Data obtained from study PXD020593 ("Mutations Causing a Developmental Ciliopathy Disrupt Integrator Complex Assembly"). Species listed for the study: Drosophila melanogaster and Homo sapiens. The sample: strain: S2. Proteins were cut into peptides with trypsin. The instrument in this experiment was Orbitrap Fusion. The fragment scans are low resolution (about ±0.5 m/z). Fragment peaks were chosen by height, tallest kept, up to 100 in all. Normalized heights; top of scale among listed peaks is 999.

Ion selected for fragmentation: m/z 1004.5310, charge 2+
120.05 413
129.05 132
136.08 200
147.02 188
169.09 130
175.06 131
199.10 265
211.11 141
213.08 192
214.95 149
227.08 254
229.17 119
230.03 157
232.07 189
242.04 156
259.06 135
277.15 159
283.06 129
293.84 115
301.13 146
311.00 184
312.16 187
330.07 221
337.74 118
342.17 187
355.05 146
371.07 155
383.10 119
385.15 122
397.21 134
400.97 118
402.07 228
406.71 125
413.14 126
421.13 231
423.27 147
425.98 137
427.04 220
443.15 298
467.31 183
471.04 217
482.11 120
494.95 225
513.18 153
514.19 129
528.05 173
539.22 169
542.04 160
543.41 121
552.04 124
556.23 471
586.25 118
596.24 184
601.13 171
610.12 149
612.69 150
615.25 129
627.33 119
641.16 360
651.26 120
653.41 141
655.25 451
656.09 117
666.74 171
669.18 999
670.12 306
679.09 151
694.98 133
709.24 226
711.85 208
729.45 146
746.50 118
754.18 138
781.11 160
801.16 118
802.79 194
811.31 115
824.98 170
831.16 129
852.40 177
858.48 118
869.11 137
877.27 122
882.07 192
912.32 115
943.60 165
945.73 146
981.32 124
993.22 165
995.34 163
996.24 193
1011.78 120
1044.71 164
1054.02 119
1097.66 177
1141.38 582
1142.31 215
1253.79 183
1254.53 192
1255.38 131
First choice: LLEEAVVLPMLMPDYFK
Assignment confidence: 99%
Competing matches: n/a
Chemical formula: C95H150N18O25S2
Theoretical neutral mass: 2007.0461 Da
Precursor mass error: +0.7 ppm
Intensity explained: 28%
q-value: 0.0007
Measured neutral mass: 2007.047 Da
Residues whose order the peaks leave open: E3-A5, P9-M12, P13-F16
What each peak is: 669.18 y5; 1141.38 y9; 556.23 b5; 655.25 b6; 120.05 Imm-F; 670.12 y5 isotope; 199.10 a2; 227.08 b2; 1142.31 y9 isotope; 136.08 Imm-Y; 1254.53 y10; 147.02 y1; 995.34 parent-H2O++; 129.05 y1-H2O; 1255.38 y10 isotope; 651.26 y5-H2O; 656.09 b6 isotope